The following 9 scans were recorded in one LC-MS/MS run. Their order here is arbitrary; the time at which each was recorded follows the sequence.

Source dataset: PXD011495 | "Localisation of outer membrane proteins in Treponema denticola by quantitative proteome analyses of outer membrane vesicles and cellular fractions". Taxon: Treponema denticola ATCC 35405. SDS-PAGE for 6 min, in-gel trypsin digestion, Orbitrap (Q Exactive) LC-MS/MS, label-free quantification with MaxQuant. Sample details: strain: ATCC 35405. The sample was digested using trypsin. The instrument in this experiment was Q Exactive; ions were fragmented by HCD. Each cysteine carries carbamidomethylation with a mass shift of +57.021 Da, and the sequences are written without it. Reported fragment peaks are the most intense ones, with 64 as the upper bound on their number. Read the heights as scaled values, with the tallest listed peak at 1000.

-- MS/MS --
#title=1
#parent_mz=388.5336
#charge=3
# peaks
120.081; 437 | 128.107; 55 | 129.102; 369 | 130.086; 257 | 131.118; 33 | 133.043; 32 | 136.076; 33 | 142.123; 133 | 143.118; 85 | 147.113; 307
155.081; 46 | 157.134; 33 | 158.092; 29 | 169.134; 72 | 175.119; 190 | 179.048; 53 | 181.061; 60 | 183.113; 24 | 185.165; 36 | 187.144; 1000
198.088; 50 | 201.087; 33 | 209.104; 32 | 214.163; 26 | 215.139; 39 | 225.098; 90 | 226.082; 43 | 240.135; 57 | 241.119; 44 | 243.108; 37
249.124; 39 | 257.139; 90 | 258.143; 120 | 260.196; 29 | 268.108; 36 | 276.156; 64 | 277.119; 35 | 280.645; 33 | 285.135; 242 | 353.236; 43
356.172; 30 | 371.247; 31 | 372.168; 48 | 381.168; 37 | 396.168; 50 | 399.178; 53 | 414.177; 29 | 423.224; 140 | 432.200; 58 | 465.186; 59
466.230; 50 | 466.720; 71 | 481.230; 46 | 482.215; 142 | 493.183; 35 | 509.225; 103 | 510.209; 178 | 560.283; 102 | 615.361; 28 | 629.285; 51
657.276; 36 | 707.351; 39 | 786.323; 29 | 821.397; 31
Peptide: TIQNFHFEK
Confidence: 99%
Fragment ions: 120.081 -> Imm-F | 129.102 -> y_1-H2O | 130.086 -> y_1-NH3 | 147.113 -> y_1 | 187.144 -> a_2 | 215.139 -> b_2 | 243.108 -> int. QN | 249.124 -> int. FE-CO | 257.139 -> int. FH-CO | 258.143 -> y_2-H2O | 276.156 -> y_2 | 277.119 -> int. FE | 280.645 -> y_4++ | 285.135 -> int. FH | 396.168 -> int. HFE-H2O | 399.178 -> int. NFH | 414.177 -> int. HFE | 423.224 -> y_3 | 432.200 -> int. FHF | 466.230 -> y_7-H2O++ | 466.720 -> y_7-NH3++ | 560.283 -> y_4 | 707.351 -> y_5 | 821.397 -> y_6
Recorded at 42.1 min

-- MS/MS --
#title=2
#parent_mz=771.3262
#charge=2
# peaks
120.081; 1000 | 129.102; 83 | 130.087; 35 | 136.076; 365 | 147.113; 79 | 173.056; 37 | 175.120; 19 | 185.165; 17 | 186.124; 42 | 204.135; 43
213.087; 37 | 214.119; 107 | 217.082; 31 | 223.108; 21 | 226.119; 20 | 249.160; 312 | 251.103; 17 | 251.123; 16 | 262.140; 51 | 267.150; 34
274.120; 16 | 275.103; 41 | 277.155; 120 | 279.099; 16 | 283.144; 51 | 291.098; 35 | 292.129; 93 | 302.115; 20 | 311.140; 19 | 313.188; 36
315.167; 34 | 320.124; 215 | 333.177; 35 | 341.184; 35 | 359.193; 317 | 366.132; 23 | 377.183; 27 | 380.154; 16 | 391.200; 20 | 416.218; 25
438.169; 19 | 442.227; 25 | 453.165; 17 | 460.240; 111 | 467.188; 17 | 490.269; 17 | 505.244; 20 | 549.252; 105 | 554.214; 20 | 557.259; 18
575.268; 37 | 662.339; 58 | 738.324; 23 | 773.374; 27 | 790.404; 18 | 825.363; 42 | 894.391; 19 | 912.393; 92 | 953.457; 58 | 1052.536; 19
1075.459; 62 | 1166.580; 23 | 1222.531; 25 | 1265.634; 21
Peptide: DGFFYSSYDTPDK
Confidence: 99%
Fragment ions: 120.081 -> Imm-F | 129.102 -> y_1-H2O | 130.087 -> y_1-NH3 | 136.076 -> Imm-Y | 147.113 -> y_1 | 173.056 -> b_2 | 213.087 -> int. PD | 217.082 -> int. DT | 223.108 -> int. YS-CO | 251.103 -> int. YS | 262.140 -> y_2 | 279.099 -> int. YD | 283.144 -> int. FY-CO | 292.129 -> a_3 | 302.115 -> b_3-H2O | 311.140 -> int. FY | 320.124 -> b_3 | 341.184 -> y_3-H2O | 359.193 -> y_3 | 366.132 -> int. SYD | 442.227 -> y_4-H2O | 453.165 -> int. SSYD | 460.240 -> y_4 | 467.188 -> b_4 | 557.259 -> y_5-H2O | 575.268 -> y_5 | 738.324 -> y_6 | 825.363 -> y_7 | 894.391 -> y_8-H2O | 912.393 -> y_8 | 1075.459 -> y_9 | 1222.531 -> y_10
Recorded at 66.1 min

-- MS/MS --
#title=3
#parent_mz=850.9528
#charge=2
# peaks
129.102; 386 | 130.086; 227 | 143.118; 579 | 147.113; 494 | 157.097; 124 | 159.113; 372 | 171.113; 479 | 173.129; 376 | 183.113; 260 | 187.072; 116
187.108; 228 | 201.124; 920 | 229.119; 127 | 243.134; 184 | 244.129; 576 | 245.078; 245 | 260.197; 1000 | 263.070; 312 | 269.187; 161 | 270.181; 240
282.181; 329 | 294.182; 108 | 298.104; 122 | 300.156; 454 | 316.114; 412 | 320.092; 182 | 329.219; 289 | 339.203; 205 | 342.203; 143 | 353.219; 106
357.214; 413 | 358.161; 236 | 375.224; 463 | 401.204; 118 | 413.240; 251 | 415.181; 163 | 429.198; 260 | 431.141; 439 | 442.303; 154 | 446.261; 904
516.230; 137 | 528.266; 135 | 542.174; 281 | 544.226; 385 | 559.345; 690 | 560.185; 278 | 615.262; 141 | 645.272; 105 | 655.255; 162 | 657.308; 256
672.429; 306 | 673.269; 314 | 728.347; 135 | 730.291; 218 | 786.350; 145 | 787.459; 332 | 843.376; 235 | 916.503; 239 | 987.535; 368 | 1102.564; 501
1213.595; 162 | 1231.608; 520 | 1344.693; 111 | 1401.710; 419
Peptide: LSVGLEDAEDIIADLK
Confidence: 99%
Fragment ions: 129.102 -> y_1-H2O | 130.086 -> y_1-NH3 | 143.118 -> int. GL-CO | 147.113 -> y_1 | 157.097 -> int. VG | 159.113 -> int. SV-CO | 171.113 -> int. GL | 173.129 -> a_2 | 183.113 -> b_2-H2O | 187.072 -> int. DA | 187.108 -> int. SV | 201.124 -> b_2 | 229.119 -> int. DI | 243.134 -> int. LE | 244.129 -> int. SVG | 245.078 -> int. ED | 260.197 -> y_2 | 270.181 -> int. VGL | 282.181 -> b_3-H2O | 298.104 -> int. EDA-H2O | 300.156 -> int. GLE | 316.114 -> int. EDA | 329.219 -> a_4 | 339.203 -> b_4-H2O | 342.203 -> int. DII | 357.214 -> b_4 | 358.161 -> int. LED | 375.224 -> y_3 | 413.240 -> int. DIIA | 415.181 -> int. GLED | 429.198 -> int. LEDA | 431.141 -> int. DAED | 446.261 -> y_4 | 559.345 -> y_5 | 672.429 -> y_6 | 787.459 -> y_7 | 916.503 -> y_8 | 987.535 -> y_9 | 1102.564 -> y_10 | 1213.595 -> y_11-H2O | 1231.608 -> y_11 | 1344.693 -> y_12 | 1401.710 -> y_13
Recorded at 80.2 min

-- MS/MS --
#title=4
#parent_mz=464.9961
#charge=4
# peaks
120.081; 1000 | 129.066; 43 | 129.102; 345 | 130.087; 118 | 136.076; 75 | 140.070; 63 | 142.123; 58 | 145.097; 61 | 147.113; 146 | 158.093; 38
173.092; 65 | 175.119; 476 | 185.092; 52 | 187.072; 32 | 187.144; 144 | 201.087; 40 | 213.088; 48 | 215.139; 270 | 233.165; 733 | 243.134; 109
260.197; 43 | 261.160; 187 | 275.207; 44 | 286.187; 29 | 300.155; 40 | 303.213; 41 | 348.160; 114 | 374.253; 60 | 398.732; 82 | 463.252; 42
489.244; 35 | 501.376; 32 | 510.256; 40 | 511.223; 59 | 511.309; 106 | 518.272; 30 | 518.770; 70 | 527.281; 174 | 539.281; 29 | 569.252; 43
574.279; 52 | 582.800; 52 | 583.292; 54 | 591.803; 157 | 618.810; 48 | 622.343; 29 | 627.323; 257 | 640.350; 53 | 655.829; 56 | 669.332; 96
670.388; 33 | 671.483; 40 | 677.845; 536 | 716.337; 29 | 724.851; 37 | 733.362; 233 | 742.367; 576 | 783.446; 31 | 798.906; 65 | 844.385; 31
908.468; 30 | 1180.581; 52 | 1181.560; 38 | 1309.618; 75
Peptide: IFIETAEQEREHAKR
Confidence: 99%
Fragment ions: 120.081 -> Imm-F | 145.097 -> int. TA-CO | 158.093 -> y_1-NH3 | 173.092 -> int. TA | 175.119 -> y_1 | 201.087 -> int. AE | 215.139 -> int. IE-CO | 233.165 -> a_2 | 243.134 -> int. IE | 261.160 -> b_2 | 286.187 -> y_2-NH3 | 303.213 -> y_2 | 374.253 -> y_3 | 398.732 -> y_6++ | 463.252 -> y_7++ | 511.309 -> y_4 | 518.272 -> y_8-H2O++ | 518.770 -> y_8-NH3++ | 527.281 -> y_8++ | 582.800 -> y_9-H2O++ | 583.292 -> y_9-NH3++ | 591.803 -> y_9++ | 618.810 -> y_10-NH3++ | 622.343 -> y_5-H2O | 627.323 -> y_10++ | 640.350 -> y_5 | 669.332 -> y_11-NH3++ | 677.845 -> y_11++ | 733.362 -> b_12-H2O++ | 742.367 -> b_12++ | 798.906 -> y_13++ | 908.468 -> y_7-NH3
Recorded at 35.0 min

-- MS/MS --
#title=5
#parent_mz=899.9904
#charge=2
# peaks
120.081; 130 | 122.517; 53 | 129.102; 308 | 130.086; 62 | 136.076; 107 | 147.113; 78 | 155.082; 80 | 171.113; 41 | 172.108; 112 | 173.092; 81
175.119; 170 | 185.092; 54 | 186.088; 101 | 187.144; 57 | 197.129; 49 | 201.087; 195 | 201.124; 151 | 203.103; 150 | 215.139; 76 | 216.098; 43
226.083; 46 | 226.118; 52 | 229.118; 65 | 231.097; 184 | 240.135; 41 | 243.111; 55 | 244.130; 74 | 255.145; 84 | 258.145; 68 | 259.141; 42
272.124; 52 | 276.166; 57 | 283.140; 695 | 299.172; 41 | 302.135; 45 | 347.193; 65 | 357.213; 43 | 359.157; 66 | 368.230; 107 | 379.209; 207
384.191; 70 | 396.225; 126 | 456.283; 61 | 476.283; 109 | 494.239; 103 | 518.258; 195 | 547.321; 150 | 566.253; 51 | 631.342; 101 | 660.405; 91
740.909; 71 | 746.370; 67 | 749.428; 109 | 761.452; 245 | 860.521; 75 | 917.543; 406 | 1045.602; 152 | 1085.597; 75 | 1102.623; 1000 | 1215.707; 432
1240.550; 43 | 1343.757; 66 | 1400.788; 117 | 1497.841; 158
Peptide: AETPGQIGQGVTIASITR
Confidence: 99%
Fragment ions: 155.082 -> int. PG | 171.113 -> int. IG | 173.092 -> a_2 | 175.119 -> y_1 | 186.088 -> int. GQ | 187.144 -> int. TI-CO | 197.129 -> int. TI-H2O | 201.087 -> b_2 | 201.124 -> int. VT | 203.103 -> int. ET-CO | 215.139 -> int. TI | 231.097 -> int. ET | 240.135 -> int. GVT-H2O | 243.111 -> int. GQG | 258.145 -> int. GVT | 259.141 -> y_2-NH3 | 276.166 -> y_2 | 283.140 -> int. PGQ | 299.172 -> int. GQI | 302.135 -> b_3 | 384.191 -> int. TPGQ | 396.225 -> int. PGQI | 476.283 -> y_4 | 547.321 -> y_5 | 566.253 -> b_6-H2O | 660.405 -> y_6 | 740.909 -> y_15-NH3++ | 749.428 -> y_15++ | 761.452 -> y_7 | 860.521 -> y_8 | 917.543 -> y_9 | 1045.602 -> y_10 | 1085.597 -> y_11-NH3 | 1102.623 -> y_11 | 1215.707 -> y_12 | 1343.757 -> y_13 | 1400.788 -> y_14 | 1497.841 -> y_15
Recorded at 66.7 min

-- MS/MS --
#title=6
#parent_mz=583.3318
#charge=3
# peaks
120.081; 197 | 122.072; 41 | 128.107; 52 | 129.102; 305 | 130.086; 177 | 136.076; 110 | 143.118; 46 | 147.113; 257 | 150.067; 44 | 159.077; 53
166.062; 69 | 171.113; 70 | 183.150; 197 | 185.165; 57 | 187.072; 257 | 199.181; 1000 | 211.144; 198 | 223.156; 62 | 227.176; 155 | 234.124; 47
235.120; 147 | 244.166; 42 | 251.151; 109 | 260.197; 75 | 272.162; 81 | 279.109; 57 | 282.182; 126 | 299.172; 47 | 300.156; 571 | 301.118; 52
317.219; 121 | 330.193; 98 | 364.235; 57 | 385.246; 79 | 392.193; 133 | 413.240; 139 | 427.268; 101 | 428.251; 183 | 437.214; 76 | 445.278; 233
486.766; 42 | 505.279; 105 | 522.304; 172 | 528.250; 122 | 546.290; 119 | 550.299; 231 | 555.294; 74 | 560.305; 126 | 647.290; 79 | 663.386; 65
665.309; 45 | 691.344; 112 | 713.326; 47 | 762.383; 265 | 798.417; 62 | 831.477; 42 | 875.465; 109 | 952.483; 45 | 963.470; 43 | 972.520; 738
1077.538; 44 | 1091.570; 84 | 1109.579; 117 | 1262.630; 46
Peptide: IIGELIHPIAMDQGLK
Confidence: 99%
Fragment ions: 129.102 -> y_1-H2O | 130.086 -> y_1-NH3 | 143.118 -> int. IG-CO | 147.113 -> y_1 | 159.077 -> int. GE-CO | 171.113 -> int. IG | 183.150 -> int. PI-CO | 187.072 -> int. GE | 199.181 -> a_2 | 211.144 -> int. PI | 223.156 -> int. IH-CO | 227.176 -> b_2 | 235.120 -> int. HP | 251.151 -> int. IH | 260.197 -> y_2 | 282.182 -> int. PIA | 299.172 -> int. QGL | 300.156 -> int. IGE | 317.219 -> y_3 | 364.235 -> int. LIH | 385.246 -> a_4 | 413.240 -> b_4 | 427.268 -> y_4-H2O | 428.251 -> y_4-NH3 | 445.278 -> y_4 | 486.766 -> y_9++ | 528.250 -> int. PIAMD | 546.290 -> y_10-H2O++ | 555.294 -> y_10++ | 560.305 -> y_5 | 691.344 -> y_6 | 762.383 -> y_7 | 875.465 -> y_8 | 972.520 -> y_9 | 1091.570 -> y_10-H2O | 1109.579 -> y_10
Recorded at 74.7 min

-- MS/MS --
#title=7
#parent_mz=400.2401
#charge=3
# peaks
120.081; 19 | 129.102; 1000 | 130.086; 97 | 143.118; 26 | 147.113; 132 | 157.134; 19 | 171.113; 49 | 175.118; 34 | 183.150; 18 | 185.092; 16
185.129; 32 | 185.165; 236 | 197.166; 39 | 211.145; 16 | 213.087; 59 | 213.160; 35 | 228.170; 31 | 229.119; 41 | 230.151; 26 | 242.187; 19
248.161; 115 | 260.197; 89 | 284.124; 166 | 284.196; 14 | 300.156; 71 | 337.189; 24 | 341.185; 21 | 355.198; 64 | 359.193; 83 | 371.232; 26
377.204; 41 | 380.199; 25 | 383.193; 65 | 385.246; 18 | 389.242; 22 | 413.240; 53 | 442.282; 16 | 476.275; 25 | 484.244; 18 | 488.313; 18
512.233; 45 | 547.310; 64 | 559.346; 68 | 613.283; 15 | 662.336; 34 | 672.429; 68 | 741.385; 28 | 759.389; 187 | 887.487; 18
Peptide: VLVKPDAVETK
Confidence: 99%
Fragment ions: 129.102 -> y_1-H2O | 130.086 -> y_1-NH3 | 147.113 -> y_1 | 185.165 -> a_2 | 213.160 -> b_2 | 230.151 -> y_2-H2O | 248.161 -> y_2 | 284.124 -> int. PDA | 300.156 -> int. AVE | 341.185 -> int. KPD | 359.193 -> y_3-H2O | 377.204 -> y_3 | 380.199 -> y_7++ | 383.193 -> int. PDAV | 476.275 -> y_4 | 512.233 -> int. PDAVE | 547.310 -> y_5 | 613.283 -> int. PDAVET | 662.336 -> y_6 | 741.385 -> y_7-H2O | 759.389 -> y_7 | 887.487 -> y_8
Recorded at 34.3 min

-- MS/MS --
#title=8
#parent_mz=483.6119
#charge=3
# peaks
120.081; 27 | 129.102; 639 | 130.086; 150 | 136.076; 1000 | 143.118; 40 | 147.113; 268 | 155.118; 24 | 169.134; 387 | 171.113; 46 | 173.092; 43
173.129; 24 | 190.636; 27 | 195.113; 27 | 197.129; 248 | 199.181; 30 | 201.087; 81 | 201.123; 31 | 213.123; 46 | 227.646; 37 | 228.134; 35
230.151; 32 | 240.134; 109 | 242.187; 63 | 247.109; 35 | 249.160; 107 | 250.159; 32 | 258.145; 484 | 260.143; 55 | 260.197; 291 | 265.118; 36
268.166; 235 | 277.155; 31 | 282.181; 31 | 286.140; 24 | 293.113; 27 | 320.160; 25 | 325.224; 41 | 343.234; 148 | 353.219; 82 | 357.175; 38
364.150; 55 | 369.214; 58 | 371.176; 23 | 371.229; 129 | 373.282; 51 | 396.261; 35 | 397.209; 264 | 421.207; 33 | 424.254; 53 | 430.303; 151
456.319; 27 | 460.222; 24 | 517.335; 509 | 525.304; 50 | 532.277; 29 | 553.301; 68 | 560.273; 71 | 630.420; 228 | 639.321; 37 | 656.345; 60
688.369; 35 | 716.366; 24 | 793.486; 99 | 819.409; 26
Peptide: MKPVAEYLSGLLK
Confidence: 99%
Fragment ions: 129.102 -> y_1-H2O | 130.086 -> y_1-NH3 | 136.076 -> Imm-Y | 143.118 -> int. VA-CO | 147.113 -> y_1 | 169.134 -> int. PV-CO | 171.113 -> int. VA | 173.092 -> int. AE-CO | 173.129 -> int. LS-CO | 197.129 -> int. PV | 201.087 -> int. AE | 201.123 -> int. LS | 240.134 -> int. LSG-H2O | 242.187 -> y_2-H2O | 249.160 -> int. YL-CO | 258.145 -> int. LSG | 260.143 -> b_2 | 260.197 -> y_2 | 265.118 -> int. EY-CO | 268.166 -> int. PVA | 277.155 -> int. YL | 293.113 -> int. EY | 320.160 -> b_6-NH3++ | 325.224 -> int. KPV | 364.150 -> int. AEY | 371.229 -> int. LSGL | 373.282 -> y_3 | 396.261 -> int. KPVA | 397.209 -> int. PVAE | 421.207 -> int. YLSG | 430.303 -> y_4 | 517.335 -> y_5 | 560.273 -> int. PVAEY | 630.420 -> y_6 | 639.321 -> b_6-NH3 | 656.345 -> b_6 | 793.486 -> y_7 | 819.409 -> b_7
Recorded at 76.3 min

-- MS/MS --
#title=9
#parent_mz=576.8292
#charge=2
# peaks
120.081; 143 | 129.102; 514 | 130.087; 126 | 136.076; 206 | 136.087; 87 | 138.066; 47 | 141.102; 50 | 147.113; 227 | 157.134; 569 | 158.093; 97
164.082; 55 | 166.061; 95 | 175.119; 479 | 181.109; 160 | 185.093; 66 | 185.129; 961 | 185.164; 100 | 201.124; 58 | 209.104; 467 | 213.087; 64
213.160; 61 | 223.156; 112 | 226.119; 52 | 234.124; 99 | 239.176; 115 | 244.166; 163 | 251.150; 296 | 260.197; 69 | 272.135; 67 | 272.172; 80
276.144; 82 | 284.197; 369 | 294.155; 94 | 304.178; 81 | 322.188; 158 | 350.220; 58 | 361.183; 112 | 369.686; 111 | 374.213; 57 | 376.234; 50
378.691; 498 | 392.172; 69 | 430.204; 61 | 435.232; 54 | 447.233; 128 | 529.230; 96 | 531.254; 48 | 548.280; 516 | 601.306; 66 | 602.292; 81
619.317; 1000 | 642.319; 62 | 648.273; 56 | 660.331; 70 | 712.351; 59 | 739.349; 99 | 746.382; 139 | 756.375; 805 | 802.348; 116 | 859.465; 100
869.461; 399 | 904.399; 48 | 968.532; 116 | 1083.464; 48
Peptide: ALVLHATGTNR
Confidence: 99%
Fragment ions: 157.134 -> a_2 | 158.093 -> y_1-NH3 | 175.119 -> y_1 | 181.109 -> int. HA-CO | 185.129 -> b_2 | 185.164 -> int. LV-CO | 209.104 -> int. HA | 213.160 -> int. LV | 223.156 -> int. LH-CO | 251.150 -> int. LH | 272.135 -> y_2-NH3 | 284.197 -> b_3 | 322.188 -> int. LHA | 350.220 -> int. VLH | 369.686 -> y_7-H2O++ | 378.691 -> y_7++ | 430.204 -> y_4-NH3 | 435.232 -> y_8++ | 447.233 -> y_4 | 531.254 -> y_5-NH3 | 548.280 -> y_5 | 601.306 -> y_6-H2O | 602.292 -> y_6-NH3 | 619.317 -> y_6 | 739.349 -> y_7-NH3 | 756.375 -> y_7 | 869.461 -> y_8 | 968.532 -> y_9
Recorded at 31.7 min